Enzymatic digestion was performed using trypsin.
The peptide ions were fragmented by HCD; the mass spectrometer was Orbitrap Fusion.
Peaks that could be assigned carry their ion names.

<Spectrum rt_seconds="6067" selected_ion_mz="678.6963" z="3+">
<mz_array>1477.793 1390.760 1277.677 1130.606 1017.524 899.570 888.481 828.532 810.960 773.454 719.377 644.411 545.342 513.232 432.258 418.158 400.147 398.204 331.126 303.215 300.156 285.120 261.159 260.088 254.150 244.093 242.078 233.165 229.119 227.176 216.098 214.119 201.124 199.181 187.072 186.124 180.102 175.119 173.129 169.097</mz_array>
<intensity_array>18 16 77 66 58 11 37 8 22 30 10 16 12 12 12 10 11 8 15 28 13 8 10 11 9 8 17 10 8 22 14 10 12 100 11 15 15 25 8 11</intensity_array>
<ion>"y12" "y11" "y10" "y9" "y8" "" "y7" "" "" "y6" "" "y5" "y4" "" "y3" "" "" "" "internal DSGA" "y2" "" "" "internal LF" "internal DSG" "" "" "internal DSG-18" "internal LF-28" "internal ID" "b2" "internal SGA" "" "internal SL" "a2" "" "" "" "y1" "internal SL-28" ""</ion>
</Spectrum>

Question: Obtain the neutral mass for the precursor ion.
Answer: Applying (m/z − 1.00728) × 3 yields 2033.067 Da.

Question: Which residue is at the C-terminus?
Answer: Arginine, i.e. R.

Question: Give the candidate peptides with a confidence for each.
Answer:
* IIDSGASLFLEDEVIEKR | 99%

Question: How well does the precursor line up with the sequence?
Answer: The calculated m/z is 678.6966, so the error is -0.5 ppm.

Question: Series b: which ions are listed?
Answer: b2.

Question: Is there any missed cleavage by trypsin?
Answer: No cut occurred after K17, so the count is 1.